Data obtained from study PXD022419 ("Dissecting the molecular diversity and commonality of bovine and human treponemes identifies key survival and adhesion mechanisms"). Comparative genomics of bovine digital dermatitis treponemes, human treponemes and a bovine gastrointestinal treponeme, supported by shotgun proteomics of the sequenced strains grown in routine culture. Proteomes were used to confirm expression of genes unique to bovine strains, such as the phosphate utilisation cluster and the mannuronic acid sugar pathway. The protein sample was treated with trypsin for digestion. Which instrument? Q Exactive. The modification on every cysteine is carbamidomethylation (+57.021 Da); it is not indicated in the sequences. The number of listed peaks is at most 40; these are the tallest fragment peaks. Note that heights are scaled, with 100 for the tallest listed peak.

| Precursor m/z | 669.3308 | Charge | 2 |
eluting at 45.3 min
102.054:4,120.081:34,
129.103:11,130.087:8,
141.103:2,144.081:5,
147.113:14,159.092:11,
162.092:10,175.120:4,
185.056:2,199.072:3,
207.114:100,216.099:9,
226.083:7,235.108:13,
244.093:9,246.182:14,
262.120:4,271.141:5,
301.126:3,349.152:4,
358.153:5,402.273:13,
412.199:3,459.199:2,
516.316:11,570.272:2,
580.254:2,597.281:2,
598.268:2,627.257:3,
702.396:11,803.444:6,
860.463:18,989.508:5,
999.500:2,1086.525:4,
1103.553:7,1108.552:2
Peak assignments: {"147.113": "y1", "246.182": "y2", "402.273": "y4", "516.316": "y5", "702.396": "y6", "803.444": "y7", "860.463": "y8", "989.508": "y9", "1103.553": "y10", "235.108": "b2", "349.152": "b3", "129.103": "y1-H2O", "130.087": "y1-NH3", "1086.525": "y10-NH3", "207.114": "a2", "216.099": "NE-CO internal", "226.083": "NE-H2O internal", "244.093": "NE internal", "262.120": "FN internal", "271.141": "NGV internal", "358.153": "WNG internal", "459.199": "GTWN internal", "102.054": "Imm-E", "120.081": "Imm-F", "159.092": "Imm-W"}
First choice: SFNEGTWNGVVK
Match confidence: high, 99%
Chemical formula: C60H88N16O19
Theoretical neutral mass: 1336.6412 Da
Share of listed intensity explained: 87%
From protein: BMP family ABC transporter substrate-binding protein (FUT82_12460, A0AAE6M7N3)
Residues: 48-59
Measured neutral mass: 1336.647 Da